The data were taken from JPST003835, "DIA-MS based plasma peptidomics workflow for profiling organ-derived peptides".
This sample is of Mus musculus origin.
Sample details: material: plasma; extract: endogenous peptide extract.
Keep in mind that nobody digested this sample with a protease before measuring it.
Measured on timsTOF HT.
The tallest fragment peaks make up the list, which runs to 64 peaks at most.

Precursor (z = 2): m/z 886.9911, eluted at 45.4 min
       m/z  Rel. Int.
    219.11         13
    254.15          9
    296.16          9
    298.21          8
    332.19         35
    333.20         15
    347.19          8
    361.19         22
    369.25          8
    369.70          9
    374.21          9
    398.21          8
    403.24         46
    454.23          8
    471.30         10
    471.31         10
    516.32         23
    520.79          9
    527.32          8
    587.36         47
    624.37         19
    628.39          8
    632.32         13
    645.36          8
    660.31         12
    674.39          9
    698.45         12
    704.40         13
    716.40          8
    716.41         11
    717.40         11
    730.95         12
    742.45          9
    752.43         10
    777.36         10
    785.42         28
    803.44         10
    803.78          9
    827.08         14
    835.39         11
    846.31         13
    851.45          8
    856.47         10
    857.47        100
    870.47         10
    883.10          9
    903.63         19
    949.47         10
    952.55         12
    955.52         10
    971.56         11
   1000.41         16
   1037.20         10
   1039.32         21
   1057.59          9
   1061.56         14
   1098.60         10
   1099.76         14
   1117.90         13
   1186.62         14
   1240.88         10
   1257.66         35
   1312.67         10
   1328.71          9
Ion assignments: 347.19 [y3 +LQS], 632.32 [y6 +IGD], 857.47 [y8 +PK], 1057.59 [y10 +SL], 1186.62 [y11 +E], 1257.66 [y12 +A], 1328.71 [y13 +A], 219.11 [b2 +AF], 332.19 [b3 +I], 516.32 [b5 +LA], 587.36 [b6 +A], 716.40 [b7 +E], 803.44 [b8 +S], 952.55 [y9-H2O], 520.79 [y10-NH3++], 785.42 [b8-H2O], 298.21 [internal ILA], 624.37 [internal PKIGDL]
Best match: AFILAAESLPKIGDLQS - 99%
Chemical formula: C81H133N19O25 | Precursor error: -2.5 ppm | Bond coverage: 10 of 16 | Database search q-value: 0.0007 | Source protein: Collagen alpha-3(VI) chain (Col6a3, E9PWQ3) | Species: Mus musculus | Precursor neutral mass: 1771.968 Da | Stretches of unproven order: A1-F2, P10-K11, I12-D14, L15-S17